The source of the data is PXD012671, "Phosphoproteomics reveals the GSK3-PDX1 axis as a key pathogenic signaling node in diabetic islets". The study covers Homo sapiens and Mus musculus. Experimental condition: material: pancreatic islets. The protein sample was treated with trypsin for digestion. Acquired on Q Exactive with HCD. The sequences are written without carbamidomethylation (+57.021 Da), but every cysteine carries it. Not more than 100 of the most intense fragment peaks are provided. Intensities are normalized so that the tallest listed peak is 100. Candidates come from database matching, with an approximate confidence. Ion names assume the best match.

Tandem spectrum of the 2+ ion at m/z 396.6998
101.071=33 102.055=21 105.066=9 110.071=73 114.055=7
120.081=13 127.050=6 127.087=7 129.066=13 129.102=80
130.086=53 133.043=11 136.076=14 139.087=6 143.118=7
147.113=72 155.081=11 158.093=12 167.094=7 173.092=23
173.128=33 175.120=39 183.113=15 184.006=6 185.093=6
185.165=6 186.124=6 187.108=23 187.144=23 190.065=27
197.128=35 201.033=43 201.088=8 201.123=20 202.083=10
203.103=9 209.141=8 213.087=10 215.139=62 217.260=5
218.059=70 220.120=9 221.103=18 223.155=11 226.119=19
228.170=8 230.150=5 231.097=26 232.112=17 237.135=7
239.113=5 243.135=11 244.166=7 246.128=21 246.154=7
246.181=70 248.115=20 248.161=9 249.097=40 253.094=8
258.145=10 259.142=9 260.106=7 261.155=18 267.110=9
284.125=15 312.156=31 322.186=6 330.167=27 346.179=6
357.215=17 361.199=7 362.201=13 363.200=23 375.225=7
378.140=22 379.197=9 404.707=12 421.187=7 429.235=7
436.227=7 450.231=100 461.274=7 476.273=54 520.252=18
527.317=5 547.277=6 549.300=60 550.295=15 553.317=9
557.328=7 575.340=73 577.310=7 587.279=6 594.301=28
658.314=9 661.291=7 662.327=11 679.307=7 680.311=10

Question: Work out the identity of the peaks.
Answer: 147.11 = y1; 246.18 = y2; 375.23 = y3; 476.27 = y4; 575.34 = y5; 218.06 = b2; 129.10 = y1-H2O; 130.09 = y1-NH3; 228.17 = y2-H2O; 357.22 = y3-H2O; 557.33 = y5-H2O; 190.07 = a2; 312.16 = internal-VTE-H2O; 330.17 = internal-VTE; 429.24 = internal-VTEV; 102.06 = immonium E; 133.04 = immonium C(cam)

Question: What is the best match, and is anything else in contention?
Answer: GCVTEVK (98%)

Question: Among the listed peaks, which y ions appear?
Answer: y1, y2, y3, y4 and y5.